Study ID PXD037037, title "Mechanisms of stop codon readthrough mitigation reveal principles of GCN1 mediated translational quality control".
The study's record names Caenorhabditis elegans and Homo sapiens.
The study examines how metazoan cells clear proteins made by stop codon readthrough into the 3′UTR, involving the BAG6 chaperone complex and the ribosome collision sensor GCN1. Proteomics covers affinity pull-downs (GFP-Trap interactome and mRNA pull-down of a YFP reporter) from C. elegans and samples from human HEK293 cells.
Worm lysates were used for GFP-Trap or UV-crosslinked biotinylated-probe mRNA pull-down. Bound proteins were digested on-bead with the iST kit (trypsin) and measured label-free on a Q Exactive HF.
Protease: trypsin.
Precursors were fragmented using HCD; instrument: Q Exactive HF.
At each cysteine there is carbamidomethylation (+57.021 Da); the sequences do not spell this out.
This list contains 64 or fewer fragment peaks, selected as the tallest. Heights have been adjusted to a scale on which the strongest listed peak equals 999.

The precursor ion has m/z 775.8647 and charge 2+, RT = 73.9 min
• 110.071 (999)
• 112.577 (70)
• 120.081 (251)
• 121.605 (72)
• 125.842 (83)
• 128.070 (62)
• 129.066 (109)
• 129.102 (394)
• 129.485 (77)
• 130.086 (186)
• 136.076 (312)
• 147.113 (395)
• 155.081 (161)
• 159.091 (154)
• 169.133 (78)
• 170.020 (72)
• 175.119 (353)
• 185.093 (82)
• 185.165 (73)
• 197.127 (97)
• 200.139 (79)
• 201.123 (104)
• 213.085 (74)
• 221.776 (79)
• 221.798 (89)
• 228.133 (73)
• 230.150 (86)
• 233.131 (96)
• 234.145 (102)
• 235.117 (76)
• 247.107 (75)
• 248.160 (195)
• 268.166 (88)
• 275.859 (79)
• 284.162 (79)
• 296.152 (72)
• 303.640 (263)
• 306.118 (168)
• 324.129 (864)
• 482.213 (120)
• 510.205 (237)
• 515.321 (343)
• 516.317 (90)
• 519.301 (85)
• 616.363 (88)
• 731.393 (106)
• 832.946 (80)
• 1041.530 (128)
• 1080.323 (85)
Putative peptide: DAHWFYDTPGITK
Match confidence: 0.99
Modifications: none
Precursor error: -3.4 ppm
Explained intensity: 64%
Bond coverage: 7 of 12
Protein match: Nitric oxide-associated protein 1 (NOA1, Q8NC60)
Protein's organism: Homo sapiens
Measured neutral mass: 1549.715 Da
Order taken from the database: D1-H3, F5-Y6, P9-I11
What each peak is: y1 +K 147.113; y2 +T 248.160; y5 +PGI 515.321; y6 +T 616.363; y7 +D 731.393; y9 +FY 1041.530; b3 +DAH 324.129; b4 +W 510.205; y1-H2O 129.102; y1-NH3 130.086; y2-H2O 230.150; b3-H2O 306.118; a4 482.213; int PG 155.081; int PGI 268.166; H immonium 110.071; F immonium 120.081; Y immonium 136.076; W immonium 159.091